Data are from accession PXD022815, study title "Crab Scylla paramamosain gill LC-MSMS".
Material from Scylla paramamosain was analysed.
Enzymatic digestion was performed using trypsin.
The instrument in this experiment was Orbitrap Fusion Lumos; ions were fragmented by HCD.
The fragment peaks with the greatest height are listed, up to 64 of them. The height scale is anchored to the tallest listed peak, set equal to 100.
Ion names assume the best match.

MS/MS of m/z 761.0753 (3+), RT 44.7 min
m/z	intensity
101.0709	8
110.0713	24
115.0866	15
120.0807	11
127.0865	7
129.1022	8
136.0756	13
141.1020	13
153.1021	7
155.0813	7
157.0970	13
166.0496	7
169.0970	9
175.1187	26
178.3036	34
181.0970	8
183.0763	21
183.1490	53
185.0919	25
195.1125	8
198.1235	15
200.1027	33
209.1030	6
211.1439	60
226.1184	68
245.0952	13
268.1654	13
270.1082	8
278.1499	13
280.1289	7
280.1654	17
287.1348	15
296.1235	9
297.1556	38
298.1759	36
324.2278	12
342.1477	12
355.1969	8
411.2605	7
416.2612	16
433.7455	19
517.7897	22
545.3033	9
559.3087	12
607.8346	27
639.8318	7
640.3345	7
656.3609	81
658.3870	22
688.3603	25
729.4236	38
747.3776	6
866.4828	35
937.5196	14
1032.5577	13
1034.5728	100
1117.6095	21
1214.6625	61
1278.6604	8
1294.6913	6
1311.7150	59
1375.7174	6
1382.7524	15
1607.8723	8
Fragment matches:
101.0709  Imm-Q
110.0713  Imm-H
175.1187  y1
183.0763  b2-NH3
200.1027  b2
270.1082  b3-NH3
280.1654  internal SPL-H2O
287.1348  b3
297.1556  internal PQA
298.1759  internal SPL
324.2278  internal PLL
342.1477  internal PPM(+15.99)
411.2605  internal SPLL
416.2612  y3
433.7455  y7++
517.7897  y9++
545.3033  y4
607.8346  y11-CH4SO++
639.8318  y11++
640.3345  y11++ iso1
656.3609  y12-CH4SO++
658.3870  y5
688.3603  y12++
729.4236  y6
866.4828  y7
937.5196  y8
1032.5577  y19-H2O++
1034.5728  y9
1117.6095  y10-CH4SO
1214.6625  y11-CH4SO
1278.6604  y11
1311.7150  y12-CH4SO
1375.7174  y12
1382.7524  y13-CH4SO
1607.8723  y15-CH4SO
Ranking:
#1 AQSPLLPQAPPM(+15.99)PAHALEQIR (confident)
Mods: oxidation on M12 | Elemental formula: C101H165N29O29S | Calculated mass: 2280.2049 Da | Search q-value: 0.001 | Protein's organism: Scylla paramamosain | Order not fixed by the main ion series: A1-Q2, P4-A9, P11-M12, Q19-I20